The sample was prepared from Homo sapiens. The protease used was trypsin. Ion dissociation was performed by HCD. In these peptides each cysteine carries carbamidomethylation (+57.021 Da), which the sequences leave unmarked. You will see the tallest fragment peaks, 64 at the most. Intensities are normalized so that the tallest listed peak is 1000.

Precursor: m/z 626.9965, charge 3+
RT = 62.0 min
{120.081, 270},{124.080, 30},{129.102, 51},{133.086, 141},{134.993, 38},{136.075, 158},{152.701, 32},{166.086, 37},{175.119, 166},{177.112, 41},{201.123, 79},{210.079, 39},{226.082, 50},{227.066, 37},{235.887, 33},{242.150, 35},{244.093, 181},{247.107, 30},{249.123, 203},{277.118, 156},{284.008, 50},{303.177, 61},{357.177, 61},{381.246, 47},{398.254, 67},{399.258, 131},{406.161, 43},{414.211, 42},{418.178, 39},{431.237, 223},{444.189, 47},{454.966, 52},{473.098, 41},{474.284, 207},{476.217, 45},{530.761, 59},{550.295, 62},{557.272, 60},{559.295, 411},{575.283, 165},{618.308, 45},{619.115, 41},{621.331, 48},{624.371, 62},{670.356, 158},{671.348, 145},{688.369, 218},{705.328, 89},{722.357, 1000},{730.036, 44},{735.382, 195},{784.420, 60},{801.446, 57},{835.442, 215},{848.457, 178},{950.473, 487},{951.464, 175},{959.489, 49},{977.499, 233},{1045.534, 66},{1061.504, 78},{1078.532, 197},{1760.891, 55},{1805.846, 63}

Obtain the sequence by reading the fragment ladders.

From precursor m/z 626.9965 and charge 3+, the neutral mass comes to 1877.968 Da.

We read the y series from the C-terminus, starting from water plus a proton (19.018):
y1 175.119: +156.101 = R
y2 303.177: +128.058 = Q
y3 431.237: +128.060 = Q
y4 559.295: +128.058 = Q
y5 722.357: +163.062 = Y
y6 835.442: +113.085 = L/I
y7 950.473: +115.031 = D
y8 1078.532: +128.059 = Q
Gap between the last y ion and the whole peptide (MH+): 800.44 = a gap that this step does not resolve

From a start of one proton (1.007), the b ions read from the N-terminal end:
b2 247.107: +246.100 = a gap that could be M(+15.99) + V
b(n) 575.283: +328.176 = a gap that this step does not resolve
b(n) 688.369: +113.086 = L/I
b(n) 801.446: +113.077 = L/I

Putting the steps together: [246.100 Da][328.176 Da]LLQDLYQQQR. This is not a full sequence. L = Leu or Ile.

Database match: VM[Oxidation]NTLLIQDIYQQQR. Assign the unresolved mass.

VM[Oxidation] accounts for the 246.100 gap (calc. 246.104).
NTL accounts for the 328.176 gap (calc. 328.175).
Peptide mass: 1877.967 Da (calculated).

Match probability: 0.99
Ion assignments:
136.075: Imm-Y
175.119: y1
242.150: int(IQ)
244.093: int(QD)
247.107: b2
303.177: y2
357.177: int(IQD)
414.211: y3-17
431.237: y3
444.189: b4-18
476.217: int(M[Oxidation]NTL)
530.761: y8-18^2
557.272: b5-18
559.295: y4
575.283: b5
624.371: b6-64
670.356: b6-18
671.348: b6-17
688.369: b6
705.328: y5-17
722.357: y5
784.420: b7-17
801.446: b7
835.442: y6
950.473: y7
1061.504: y8-17
1078.532: y8